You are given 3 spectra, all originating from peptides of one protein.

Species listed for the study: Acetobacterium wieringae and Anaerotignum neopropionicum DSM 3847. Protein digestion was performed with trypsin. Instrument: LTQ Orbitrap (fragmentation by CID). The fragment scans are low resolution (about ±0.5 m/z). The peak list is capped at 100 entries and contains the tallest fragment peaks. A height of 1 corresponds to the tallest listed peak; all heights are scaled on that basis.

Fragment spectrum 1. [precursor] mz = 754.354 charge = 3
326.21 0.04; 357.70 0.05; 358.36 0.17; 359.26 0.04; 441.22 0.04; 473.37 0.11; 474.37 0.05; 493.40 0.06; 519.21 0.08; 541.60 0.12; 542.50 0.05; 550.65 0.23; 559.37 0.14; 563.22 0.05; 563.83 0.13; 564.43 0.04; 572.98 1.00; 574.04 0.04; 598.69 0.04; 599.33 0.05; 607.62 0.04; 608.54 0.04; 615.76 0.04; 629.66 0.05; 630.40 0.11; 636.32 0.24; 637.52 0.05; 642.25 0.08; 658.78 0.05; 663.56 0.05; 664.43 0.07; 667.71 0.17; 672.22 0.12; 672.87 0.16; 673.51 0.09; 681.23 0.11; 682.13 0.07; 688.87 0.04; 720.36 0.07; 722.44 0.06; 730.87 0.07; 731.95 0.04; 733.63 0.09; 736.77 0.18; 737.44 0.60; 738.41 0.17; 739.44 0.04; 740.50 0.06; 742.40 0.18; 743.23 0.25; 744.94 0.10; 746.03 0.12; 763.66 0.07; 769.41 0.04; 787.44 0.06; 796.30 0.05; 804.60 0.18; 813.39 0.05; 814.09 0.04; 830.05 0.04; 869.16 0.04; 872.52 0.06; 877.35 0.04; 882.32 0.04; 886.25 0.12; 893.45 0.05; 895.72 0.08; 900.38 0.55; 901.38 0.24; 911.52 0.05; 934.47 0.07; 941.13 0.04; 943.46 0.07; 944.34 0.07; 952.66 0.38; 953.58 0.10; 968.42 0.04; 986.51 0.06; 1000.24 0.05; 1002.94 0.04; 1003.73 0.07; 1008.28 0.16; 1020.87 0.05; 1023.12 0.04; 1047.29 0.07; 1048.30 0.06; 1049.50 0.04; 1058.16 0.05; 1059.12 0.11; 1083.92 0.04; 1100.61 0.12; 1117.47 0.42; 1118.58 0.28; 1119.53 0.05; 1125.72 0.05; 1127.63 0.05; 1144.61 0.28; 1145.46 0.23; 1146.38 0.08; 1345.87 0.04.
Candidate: VM[+15.9949]TKPIDDSNPFYTYDPNK (prob. 99%)
Peak identities:
y9++	572.98
y6+	737.44
y7+	900.38
b10+	1117.47
b16++	952.66
y9+	1144.61
b10+ isotope	1118.58
y5+	636.32
y7+ isotope	901.38
y9+ isotope	1145.46
b14-H2O++	804.60
y6+ isotope	738.41
y3+	358.36
y17++	1008.28
b10++	559.37
y9-H2O++	563.83
b12++	681.23
y4+	473.37
y11++	673.51
y12++	730.87
y5+ isotope	637.52
b18++	1058.16
y15++	893.45
y3+ isotope	359.26

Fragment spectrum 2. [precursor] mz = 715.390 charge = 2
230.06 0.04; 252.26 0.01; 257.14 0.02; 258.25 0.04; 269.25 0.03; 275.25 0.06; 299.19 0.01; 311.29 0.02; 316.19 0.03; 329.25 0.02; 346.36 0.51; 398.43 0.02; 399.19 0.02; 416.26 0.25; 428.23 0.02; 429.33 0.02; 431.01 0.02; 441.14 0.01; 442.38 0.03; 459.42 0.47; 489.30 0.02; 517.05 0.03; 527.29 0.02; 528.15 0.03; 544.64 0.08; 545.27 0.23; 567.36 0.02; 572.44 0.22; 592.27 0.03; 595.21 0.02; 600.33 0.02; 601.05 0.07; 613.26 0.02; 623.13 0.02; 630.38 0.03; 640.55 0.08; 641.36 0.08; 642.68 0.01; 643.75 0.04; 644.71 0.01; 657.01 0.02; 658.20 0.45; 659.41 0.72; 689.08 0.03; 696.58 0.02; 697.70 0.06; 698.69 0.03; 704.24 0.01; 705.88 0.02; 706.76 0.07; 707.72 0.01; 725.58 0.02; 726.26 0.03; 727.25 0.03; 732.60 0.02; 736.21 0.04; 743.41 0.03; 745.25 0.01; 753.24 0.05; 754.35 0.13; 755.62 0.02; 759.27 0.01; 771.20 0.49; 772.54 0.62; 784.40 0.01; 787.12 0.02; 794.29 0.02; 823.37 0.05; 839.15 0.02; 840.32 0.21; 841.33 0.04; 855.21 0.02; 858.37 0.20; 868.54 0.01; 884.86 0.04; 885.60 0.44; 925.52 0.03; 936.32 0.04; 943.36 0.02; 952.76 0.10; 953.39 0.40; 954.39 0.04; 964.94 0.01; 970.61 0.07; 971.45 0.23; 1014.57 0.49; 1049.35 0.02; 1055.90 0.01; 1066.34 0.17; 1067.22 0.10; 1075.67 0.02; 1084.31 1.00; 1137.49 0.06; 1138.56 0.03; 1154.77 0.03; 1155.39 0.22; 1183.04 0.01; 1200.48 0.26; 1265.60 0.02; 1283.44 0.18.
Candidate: NDWEIISLIAQK (prob. 99%)
Peak identities:
b9+	1084.31
y6+	659.41
y7+	772.54
y3+	346.36
b6+	771.20
y9+	1014.57
y4+	459.42
b5+	658.20
y8+	885.60
b8-H2O+	953.39
y10+	1200.48
b3+	416.26
b8+	971.45
b4+	545.27
y5+	572.44
b10+	1155.39
b7-H2O+	840.32
b7+	858.37
b11+	1283.44
b9-H2O+	1066.34
b6-NH3+	754.35
b9-H2O+ isotope	1067.22
b5-NH3+ or y6-H2O+	641.36
b10-H2O+	1137.49
y2+	275.25
b6-H2O+	753.24
b2+	230.06
a5+	630.38
a4+	517.05
b4-NH3+	528.15
b4-H2O+	527.29
b3-NH3+	399.19
y3-NH3+	329.25
y2-H2O+	257.14
b11-H2O+	1265.60

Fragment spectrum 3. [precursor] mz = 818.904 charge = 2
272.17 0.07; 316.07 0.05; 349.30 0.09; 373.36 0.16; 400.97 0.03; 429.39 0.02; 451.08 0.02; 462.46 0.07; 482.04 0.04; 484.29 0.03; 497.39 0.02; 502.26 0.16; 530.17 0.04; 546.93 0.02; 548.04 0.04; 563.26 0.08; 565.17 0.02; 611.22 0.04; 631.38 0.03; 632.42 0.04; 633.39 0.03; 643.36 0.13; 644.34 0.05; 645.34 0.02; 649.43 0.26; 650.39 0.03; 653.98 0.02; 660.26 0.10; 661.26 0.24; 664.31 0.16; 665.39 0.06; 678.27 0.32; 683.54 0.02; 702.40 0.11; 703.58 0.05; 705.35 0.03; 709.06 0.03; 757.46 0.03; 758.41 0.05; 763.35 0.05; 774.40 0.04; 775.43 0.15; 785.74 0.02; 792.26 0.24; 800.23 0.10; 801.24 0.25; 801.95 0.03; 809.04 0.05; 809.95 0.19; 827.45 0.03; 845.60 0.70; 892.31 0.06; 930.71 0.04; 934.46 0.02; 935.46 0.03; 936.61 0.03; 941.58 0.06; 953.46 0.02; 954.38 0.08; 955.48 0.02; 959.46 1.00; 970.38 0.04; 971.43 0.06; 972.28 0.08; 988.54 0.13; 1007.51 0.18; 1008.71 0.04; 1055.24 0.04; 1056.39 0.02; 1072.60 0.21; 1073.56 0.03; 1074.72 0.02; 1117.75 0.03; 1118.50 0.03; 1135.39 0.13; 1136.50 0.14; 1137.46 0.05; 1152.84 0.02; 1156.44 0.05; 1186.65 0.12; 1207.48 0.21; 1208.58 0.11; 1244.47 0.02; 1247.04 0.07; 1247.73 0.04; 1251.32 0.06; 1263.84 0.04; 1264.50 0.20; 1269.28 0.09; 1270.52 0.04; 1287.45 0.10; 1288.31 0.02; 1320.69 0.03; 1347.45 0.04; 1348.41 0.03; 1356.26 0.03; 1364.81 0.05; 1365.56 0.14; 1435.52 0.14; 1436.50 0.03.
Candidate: GYETNINPVFETPR (prob. 99%)
Peak identities:
y8+	959.46
y7+	845.60
b6+	678.27
y5+	649.43
b6-NH3+	661.26
b7+	792.26
y9+	1072.60
b11+	1264.50
precursor-H2O++	809.95
y4+	502.26
y3+	373.36
b7-NH3+	775.43
b12+	1365.56
b9+	988.54
b10+	1135.39
y10+	1186.65
y11+	1287.45
b6-H2O+	660.26
y2+	272.17
y8-H2O+	941.58
b9-NH3+	971.43
b7-H2O+	774.40
b9-H2O+	970.38
b10-NH3+	1118.50
y4-H2O+	484.29
y7-H2O+	827.45
y5-H2O+	631.38
y9+ isotope	1073.56
b5+	565.17
b4+	451.08
y11+ isotope	1288.31

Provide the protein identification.
Formate dehydrogenase subunit alpha (fdhF, A0A1F2PKE7, Acetobacterium wieringae).

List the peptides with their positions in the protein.
VMTKPIDDSNPFYTYDPNK (130-148), GYETNINPVFETPR (174-187), NDWEIISLIAQK (685-696).

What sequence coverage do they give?
5% of the sequence (45 out of 891 residues).